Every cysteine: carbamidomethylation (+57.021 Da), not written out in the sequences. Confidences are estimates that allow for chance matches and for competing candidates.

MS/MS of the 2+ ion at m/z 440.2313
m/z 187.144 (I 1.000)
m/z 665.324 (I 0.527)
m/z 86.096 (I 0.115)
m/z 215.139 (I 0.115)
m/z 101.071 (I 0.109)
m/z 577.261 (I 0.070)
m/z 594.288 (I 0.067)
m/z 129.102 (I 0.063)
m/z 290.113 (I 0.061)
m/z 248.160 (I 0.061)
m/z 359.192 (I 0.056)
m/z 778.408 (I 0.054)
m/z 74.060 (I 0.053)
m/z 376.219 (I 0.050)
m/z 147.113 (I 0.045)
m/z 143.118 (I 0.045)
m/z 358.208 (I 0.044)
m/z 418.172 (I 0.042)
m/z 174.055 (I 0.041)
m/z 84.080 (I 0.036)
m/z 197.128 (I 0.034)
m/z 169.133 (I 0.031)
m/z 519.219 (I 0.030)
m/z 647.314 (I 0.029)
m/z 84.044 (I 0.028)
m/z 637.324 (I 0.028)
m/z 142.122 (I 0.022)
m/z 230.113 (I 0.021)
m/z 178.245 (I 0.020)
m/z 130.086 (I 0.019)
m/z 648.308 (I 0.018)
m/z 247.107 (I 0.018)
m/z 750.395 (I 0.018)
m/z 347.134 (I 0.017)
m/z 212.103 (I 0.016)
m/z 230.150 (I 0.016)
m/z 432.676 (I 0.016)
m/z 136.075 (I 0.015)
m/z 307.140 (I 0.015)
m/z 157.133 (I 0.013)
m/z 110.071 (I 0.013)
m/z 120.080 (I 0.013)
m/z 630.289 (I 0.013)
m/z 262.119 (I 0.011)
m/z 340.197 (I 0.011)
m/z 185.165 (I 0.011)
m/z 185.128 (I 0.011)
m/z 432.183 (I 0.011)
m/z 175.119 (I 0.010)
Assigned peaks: 147.113 (y1) | 248.160 (y2) | 376.219 (y3) | 594.288 (y4) | 665.324 (y5) | 778.408 (y6) | 215.139 (b2) | 129.102 (y1-H2O) | 130.086 (y1-NH3) | 230.150 (y2-H2O) | 358.208 (y3-H2O) | 359.192 (y3-NH3) | 577.261 (y4-NH3) | 647.314 (y5-H2O) | 197.128 (b2-H2O) | 74.060 (a1) | 187.144 (a2) | 157.133 (internal LA-CO) | 185.128 (internal LA) | 212.103 (internal QT-H2O) | 230.113 (internal QT) | 262.119 (internal AW(diox)-CO) | 290.113 (internal AW(diox)) | 347.134 (internal W(diox)Q) | 418.172 (internal AW(diox)Q) | 519.219 (internal AW(diox)QT) | 84.044 (immonium Q-NH3) | 84.080 (immonium K-NH3) | 86.096 (immonium L/I) | 101.071 (immonium Q)
Candidate: TLAW(diox)QTK, probability 90%
Intensity explained: 88% | Bond coverage: 6 of 6 | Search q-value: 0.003 | Measured neutral mass: 878.448 Da | Order not shown by the fragments: none

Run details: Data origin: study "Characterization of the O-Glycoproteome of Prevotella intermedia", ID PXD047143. Organism: Prevotella intermedia ATCC 25611 = DSM 20706. Conditions of this sample: strain: ATCC 25611. The peptides come from proteins digested with trypsin. The data come from Orbitrap Fusion Lumos.